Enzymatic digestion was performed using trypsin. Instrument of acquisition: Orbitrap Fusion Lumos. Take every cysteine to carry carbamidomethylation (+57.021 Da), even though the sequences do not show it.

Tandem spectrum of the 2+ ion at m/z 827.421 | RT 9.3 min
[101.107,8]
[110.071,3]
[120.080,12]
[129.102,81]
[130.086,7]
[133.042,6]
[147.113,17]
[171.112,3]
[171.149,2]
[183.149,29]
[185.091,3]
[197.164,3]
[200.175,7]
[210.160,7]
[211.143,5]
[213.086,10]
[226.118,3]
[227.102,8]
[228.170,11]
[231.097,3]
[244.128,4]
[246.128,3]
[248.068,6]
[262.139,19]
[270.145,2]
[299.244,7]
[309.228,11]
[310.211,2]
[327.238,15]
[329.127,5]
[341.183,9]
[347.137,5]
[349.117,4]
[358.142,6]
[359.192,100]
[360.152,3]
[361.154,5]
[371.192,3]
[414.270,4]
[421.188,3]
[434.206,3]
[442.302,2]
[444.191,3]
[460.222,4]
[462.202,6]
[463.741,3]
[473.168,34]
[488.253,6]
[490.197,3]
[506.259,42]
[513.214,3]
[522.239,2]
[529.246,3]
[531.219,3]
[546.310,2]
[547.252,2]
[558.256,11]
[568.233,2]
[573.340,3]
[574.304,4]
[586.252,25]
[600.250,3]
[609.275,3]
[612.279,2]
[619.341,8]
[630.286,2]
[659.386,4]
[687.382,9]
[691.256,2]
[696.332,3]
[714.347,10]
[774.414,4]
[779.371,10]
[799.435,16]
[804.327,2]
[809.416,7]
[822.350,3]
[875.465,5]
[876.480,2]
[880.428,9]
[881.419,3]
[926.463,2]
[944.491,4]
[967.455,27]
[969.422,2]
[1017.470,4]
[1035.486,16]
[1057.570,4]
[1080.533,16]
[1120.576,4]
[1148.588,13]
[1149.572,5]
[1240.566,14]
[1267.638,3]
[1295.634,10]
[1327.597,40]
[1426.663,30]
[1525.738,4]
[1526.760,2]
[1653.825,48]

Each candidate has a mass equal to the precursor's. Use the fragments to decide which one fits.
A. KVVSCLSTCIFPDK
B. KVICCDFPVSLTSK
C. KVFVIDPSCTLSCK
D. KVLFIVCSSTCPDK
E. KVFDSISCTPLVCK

Best fit: A
Matched b and y ion counts: 23 for A, 5 for B, 5 for C, 7 for D and 4 for E.

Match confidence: 99%
Explained peaks: 147.113 y1 +K, 262.139 y2 +D, 359.192 y3 +P, 506.259 y4 +F, 619.341 y5 +I, 779.371 y6 +C, 880.428 y7 +T, 967.455 y8 +S, 1080.533 y9 +L, 1240.566 y10 +C, 1327.597 y11 +S, 1426.663 y12 +V, 1525.738 y13 +V, 228.170 b2 +KV, 327.238 b3 +V, 414.270 b4 +S, 574.304 b5 +C, 687.382 b6 +L, 774.414 b7 +S, 875.465 b8 +T, 1035.486 b9 +C, 1148.588 b10 +I, 1295.634 b11 +F, 129.102 y1-H2O, 130.086 y1-NH3, 244.128 y2-H2O, 341.183 y3-H2O, 488.253 y4-H2O, 612.279 y10-NH3^2, 210.160 b2-H2O, 211.143 b2-NH3, 309.228 b3-H2O, 310.211 b3-NH3, 1017.470 b9-H2O, 101.107 a1, 200.175 a2, 299.244 a3, 659.386 a6, 1120.576 a10, 1653.825 precursor, 185.091 int. PD-CO, 213.086 int. PD, 248.068 int. SC, 329.127 int. VSC-H2O, 347.137 int. VSC, 349.117 int. STC, 360.152 int. FPD, 361.154 int. SCL, 421.188 int. CIF, 460.222 int. VSCL, 462.202 int. CLST, 522.239 int. TCIF, 120.080 imm(F), 133.042 imm(C(cam))